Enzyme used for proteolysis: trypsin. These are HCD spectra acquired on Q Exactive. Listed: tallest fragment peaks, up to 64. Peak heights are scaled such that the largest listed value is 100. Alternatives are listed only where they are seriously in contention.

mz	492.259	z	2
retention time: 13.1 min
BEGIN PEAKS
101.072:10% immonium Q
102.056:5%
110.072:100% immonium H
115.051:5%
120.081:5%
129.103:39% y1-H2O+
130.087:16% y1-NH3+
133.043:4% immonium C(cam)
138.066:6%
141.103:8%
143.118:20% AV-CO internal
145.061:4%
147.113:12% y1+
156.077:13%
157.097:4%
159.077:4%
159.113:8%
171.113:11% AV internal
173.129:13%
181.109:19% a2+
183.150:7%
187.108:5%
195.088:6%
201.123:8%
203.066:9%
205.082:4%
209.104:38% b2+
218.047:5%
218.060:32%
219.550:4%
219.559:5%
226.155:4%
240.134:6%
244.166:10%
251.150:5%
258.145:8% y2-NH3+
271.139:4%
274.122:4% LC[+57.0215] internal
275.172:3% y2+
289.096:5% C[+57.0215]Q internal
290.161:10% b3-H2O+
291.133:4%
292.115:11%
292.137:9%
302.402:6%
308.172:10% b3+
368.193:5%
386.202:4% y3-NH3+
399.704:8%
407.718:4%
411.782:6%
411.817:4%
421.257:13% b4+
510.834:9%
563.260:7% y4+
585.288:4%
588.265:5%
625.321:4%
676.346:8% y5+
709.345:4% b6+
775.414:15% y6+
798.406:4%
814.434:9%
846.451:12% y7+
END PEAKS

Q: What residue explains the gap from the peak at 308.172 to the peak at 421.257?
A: It works out to 113.085, which fits leucine or isoleucine (L/I) (residue mass 113.084).

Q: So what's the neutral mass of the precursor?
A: Computed: 982.503 Da. Method: (m/z − 1.00728) × 2.

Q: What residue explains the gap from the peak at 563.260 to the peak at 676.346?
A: A difference of 113.086 is observed; it matches leucine or isoleucine (L/I), residue mass 113.084.

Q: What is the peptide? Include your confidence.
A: HAVLC[+57.0215]QQK (secure, 99%)